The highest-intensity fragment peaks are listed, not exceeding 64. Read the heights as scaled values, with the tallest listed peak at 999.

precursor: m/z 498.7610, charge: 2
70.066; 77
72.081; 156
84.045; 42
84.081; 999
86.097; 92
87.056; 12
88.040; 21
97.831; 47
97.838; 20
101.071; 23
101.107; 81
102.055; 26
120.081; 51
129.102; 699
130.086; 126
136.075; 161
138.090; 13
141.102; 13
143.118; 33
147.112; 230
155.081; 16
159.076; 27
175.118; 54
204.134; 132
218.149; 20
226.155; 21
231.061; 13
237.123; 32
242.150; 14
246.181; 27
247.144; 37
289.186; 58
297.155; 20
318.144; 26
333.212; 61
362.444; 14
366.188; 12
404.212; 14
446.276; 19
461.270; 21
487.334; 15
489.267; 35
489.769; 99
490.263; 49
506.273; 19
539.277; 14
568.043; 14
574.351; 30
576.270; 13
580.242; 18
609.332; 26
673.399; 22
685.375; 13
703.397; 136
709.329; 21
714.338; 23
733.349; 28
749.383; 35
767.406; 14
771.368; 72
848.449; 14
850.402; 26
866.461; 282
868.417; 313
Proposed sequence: KPGYFDAAK
Conf.: 99%
PTMs: none
Formula: C47H69N11O13
Calculated mass: 995.5076 Da
Precursor mass error: -0.2 ppm
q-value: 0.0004
Organism: Flavobacterium johnsoniae
Order taken from the database: Y4-F5
Assigned peaks:
147.112  y1
218.149  y2
289.186  y3
404.212  y4
714.338  y6
771.368  y7
868.417  y8
226.155  b2
297.155  b5++
850.402  b8
129.102  y1-H2O
130.086  y1-NH3
101.107  a1
318.144  int. PGY
580.242  int. PGYFD
70.066  immonium P
84.081  immonium K-NH3
88.040  immonium D
120.081  immonium F
136.075  immonium Y

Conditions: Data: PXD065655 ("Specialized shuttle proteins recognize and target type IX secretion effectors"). Species sampled: Flavobacterium johnsoniae. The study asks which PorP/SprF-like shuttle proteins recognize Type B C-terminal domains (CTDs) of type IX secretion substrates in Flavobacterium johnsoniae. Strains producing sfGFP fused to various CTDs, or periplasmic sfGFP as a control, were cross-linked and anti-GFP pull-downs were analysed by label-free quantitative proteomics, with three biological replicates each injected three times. The sample: strain: CJ1827 (streptomycin-resistant derivative of ATCC 17061); material: cell lysate; medium: Casitone Yeast Extract (CYE); extract: anti-GFP co-immunoprecipitation after DSSO cross-linking. Proteins were subjected to digestion with trypsin. The experiment used Q Exactive Plus as its mass spectrometer. Charge deconvolution was applied to those fragments whose charge was readable.